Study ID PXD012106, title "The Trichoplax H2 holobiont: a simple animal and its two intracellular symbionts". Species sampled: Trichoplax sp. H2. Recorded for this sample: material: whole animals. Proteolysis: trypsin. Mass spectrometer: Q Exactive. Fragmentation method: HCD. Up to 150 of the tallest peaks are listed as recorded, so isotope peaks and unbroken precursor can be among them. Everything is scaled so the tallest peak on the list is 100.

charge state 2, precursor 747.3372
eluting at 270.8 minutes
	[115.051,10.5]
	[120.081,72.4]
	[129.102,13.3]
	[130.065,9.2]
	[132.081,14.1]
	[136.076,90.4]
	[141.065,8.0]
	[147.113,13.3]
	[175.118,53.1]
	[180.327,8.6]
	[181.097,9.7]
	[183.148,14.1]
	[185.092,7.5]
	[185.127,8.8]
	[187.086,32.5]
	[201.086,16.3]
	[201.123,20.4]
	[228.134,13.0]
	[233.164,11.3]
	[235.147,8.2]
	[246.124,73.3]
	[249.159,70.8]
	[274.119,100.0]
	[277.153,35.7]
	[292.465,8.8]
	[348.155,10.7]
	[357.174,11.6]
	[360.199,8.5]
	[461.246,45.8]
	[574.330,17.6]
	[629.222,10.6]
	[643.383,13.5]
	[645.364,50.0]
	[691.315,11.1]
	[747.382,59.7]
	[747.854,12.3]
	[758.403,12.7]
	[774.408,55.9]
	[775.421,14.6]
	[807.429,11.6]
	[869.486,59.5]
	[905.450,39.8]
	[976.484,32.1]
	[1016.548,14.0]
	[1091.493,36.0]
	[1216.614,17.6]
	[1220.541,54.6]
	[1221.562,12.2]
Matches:
1) SWEDAMEAITGQR | 99%
PTMs: none; Molecular formula: C62H96N18O23S; Monoisotopic mass: 1492.6616 Da; Share of listed intensity explained: 38%; Bond coverage: 9 of 12; Measured neutral mass: 1492.660 Da; Stretches of unproven order: S1-W2, E3-D4, G11-Q12
Identified fragments:
175.118  y1
360.199  y3
461.246  y4
574.330  y5
645.364  y6
774.408  y7
905.450  y8
976.484  y9
274.119  b2
246.124  a2
185.127  internal-AI
201.086  internal-EA